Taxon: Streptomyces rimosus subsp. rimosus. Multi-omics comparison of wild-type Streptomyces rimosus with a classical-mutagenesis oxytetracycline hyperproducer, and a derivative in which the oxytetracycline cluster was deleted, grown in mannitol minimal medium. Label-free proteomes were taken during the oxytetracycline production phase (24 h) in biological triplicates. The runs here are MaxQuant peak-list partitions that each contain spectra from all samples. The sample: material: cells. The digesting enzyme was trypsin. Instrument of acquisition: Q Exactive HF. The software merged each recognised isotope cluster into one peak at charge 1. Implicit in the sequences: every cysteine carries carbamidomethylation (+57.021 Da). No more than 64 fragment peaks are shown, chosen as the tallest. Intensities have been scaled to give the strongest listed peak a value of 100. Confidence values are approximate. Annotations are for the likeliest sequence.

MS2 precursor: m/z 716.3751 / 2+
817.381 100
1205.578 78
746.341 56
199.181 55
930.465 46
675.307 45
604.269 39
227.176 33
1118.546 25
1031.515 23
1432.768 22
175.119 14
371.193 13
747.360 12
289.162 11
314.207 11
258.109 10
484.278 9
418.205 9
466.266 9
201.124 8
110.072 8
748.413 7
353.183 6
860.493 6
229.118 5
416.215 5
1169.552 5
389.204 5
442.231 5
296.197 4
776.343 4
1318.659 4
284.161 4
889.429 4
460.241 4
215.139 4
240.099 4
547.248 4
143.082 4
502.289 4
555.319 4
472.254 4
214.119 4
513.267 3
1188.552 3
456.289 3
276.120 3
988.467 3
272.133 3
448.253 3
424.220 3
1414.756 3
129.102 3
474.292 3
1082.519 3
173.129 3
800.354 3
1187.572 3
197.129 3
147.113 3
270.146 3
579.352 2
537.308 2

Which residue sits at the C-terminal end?
Arginine (R)

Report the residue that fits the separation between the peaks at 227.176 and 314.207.
For a gap of 87.031, the match is serine (S), with residue mass 87.032.

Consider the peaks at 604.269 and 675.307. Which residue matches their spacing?
Delta = 71.038; match: alanine (A) (residue mass 71.037).

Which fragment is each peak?
143.082 (int AA), 173.129 (int LS-CO), 175.119 (y1), 197.129 (int TL-H2O), 199.181 (a2), 201.124 (int LS), 214.119 (int AAA), 215.139 (int TL), 227.176 (b2), 240.099 (int AGE-H2O), 258.109 (int AGE), 272.133 (y2-NH3), 276.120 (int SST), 289.162 (y2), 296.197 (b3-H2O), 314.207 (b3), 389.204 (int LSST), 418.205 (y3), 474.292 (a5), 484.278 (b5-H2O), 502.289 (b5), 547.248 (y4), 604.269 (y5), 675.307 (y6), 746.341 (y7), 800.354 (y8-NH3), 817.381 (y8), 930.465 (y9), 1031.515 (y10), 1118.546 (y11), 1187.572 (y12-H2O), 1188.552 (y12-NH3), 1205.578 (y12), 1318.659 (y13)

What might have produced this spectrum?
* LLSSTLAAAGEENR 99%

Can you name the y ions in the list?
y1, y2, y3, y4, y5, y6, y7, y8, y9, y10, y11, y12 and y13.

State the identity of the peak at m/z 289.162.
Ion: y2. m/z: 289.162. Corresponds to the last 2 residues (NR), charge 1+.

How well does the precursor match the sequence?
The theoretical value, m/z 716.3755, yields a relative error of -0.6 ppm.